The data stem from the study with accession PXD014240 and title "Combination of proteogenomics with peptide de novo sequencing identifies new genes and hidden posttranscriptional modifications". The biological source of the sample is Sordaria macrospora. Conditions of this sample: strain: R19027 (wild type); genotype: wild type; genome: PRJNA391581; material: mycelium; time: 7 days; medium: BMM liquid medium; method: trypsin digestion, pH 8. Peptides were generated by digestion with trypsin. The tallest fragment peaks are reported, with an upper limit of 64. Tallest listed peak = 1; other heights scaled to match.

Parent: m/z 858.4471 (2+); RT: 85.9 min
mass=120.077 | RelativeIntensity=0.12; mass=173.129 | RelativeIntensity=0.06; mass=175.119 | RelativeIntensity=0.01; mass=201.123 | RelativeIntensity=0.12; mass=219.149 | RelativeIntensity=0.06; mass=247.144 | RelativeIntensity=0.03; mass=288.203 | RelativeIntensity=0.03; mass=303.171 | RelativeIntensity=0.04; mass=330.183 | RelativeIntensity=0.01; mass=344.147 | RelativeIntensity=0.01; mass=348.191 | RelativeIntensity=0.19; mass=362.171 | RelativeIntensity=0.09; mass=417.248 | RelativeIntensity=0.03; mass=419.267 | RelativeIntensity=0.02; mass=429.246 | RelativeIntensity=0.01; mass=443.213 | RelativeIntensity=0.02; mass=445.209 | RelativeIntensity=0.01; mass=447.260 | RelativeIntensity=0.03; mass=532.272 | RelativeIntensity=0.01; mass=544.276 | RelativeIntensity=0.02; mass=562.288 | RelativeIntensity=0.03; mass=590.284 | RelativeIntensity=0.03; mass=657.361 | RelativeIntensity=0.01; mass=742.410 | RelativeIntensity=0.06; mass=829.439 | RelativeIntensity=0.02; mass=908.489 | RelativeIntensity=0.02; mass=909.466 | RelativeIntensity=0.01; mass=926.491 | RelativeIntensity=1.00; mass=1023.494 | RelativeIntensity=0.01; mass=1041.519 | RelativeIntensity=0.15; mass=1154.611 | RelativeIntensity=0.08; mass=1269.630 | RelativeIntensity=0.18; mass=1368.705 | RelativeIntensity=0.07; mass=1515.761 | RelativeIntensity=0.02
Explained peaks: 175.119 [y(1) +R], 288.203 [y(2) +I], 417.248 [y(3) +E], 532.272 [y(4) +D], 742.410 [y(6) +PI], 829.439 [y(7) +S], 926.491 [y(8) +P], 1041.519 [y(9) +D], 1154.611 [y(10) +L], 1269.630 [y(11) +D], 1368.705 [y(12) +V], 1515.761 [y(13) +F], 201.123 [b(2) +SL], 348.191 [b(3) +F], 447.260 [b(4) +V], 562.288 [b(5) +D], 908.489 [y(8)-H2O], 909.466 [y(8)-NH3], 330.183 [b(3)-H2O], 429.246 [b(4)-H2O], 544.276 [b(5)-H2O], 657.361 [b(6)-H2O], 173.129 [a(2)], 419.267 [a(4)], 219.149 [internal-FV-CO], 247.144 [internal-FV], 344.147 [internal-DLD], 362.171 [internal-FVD], 443.213 [internal-VDLD]
Suggested sequence: SLFVDLDPSPIDEIR, probability 0.99
Mods: none; Theoretical neutral mass: 1714.8778 Da; Share of listed intensity explained: 92%; Cleavages seen: 12 of 14; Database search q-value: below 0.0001; Order taken from the database: S1-L2, P10-I11